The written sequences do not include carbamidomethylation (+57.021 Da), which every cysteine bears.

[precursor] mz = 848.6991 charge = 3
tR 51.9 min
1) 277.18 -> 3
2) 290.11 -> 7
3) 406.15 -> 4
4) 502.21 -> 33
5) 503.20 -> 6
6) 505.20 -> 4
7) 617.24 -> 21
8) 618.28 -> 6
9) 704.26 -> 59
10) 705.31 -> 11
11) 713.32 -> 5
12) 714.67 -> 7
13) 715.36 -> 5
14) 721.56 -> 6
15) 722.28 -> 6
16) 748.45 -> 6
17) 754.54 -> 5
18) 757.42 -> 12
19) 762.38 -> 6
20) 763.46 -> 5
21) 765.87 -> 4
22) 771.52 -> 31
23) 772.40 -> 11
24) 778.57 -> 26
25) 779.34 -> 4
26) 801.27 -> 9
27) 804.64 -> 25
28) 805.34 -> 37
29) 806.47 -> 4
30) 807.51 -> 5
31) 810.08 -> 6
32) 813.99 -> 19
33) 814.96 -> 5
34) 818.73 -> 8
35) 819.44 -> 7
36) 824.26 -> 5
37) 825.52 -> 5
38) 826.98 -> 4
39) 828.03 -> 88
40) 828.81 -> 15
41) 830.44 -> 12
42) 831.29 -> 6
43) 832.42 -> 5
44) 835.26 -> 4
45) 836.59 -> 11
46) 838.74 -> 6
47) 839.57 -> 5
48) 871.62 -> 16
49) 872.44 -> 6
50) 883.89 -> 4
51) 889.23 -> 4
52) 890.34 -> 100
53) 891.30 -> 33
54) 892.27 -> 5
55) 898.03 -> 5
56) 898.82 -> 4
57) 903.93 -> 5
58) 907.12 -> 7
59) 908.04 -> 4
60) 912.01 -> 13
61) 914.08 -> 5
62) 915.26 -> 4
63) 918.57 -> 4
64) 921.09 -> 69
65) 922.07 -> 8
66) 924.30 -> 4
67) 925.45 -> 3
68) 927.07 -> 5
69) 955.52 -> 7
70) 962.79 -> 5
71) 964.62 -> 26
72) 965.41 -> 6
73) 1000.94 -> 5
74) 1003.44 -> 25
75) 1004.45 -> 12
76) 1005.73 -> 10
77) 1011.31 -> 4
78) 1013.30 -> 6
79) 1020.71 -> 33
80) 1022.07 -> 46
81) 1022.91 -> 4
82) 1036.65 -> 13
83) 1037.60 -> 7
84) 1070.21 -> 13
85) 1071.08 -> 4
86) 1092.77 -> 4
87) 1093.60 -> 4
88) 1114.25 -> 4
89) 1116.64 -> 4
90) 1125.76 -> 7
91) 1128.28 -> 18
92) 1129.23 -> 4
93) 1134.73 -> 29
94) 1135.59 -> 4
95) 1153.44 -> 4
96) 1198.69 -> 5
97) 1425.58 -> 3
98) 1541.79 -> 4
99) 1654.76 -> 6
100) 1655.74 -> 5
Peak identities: b2 at 277.18 | y2 at 290.11 | b3 at 406.15 | y4 at 502.21 | y4 M+1 at 503.20 | b4 at 505.20 | y5 at 617.24 | y5 M+1 at 618.28 | y6 at 704.26 | y6 M+1 at 705.31 | b13++ at 771.52 | y13-H2O++ at 801.27 | b14++ at 828.03 | y14++ at 838.74 | y7 at 890.34 | y7 M+1 at 891.30 | b15-H2O++ at 912.01 | b15++ at 921.09 | b16++ at 964.62 | y8 at 1003.44 | y17++ at 1020.71 | b17++ at 1022.07 | y18++ at 1070.21 | y9 at 1116.64 | b19++ at 1128.28 | y19++ at 1134.73 | b10 at 1153.44 | b14 at 1654.76 | b14 M+1 at 1655.74
Match: FEEVPHEGPMCDLLWSDPDDR
Probability: 99%
Modified residues: only the fixed ones
Chemical formula: C110H158N28O38S2
Error: +0.8 ppm
Bond coverage: 12 of 20
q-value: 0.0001
Protein: Serine/threonine-protein phosphatase (CHLRE_09g391023v5, A0A2K3DE67)
Residues: 190-210
Organism: Chlamydomonas reinhardtii
Order taken from the database: F1-E2, P5-E7, G8-M10, C11-D12, P18-D19, D20-R21

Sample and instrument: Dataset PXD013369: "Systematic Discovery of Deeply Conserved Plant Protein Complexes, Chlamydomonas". Species sampled: Chlamydomonas reinhardtii. Conditions of this sample: run type: fraction series; material: whole cells; fraction: 50. Protein digestion was performed with trypsin. These are CID spectra. Fragment masses are of low resolution, good to about 0.5 m/z.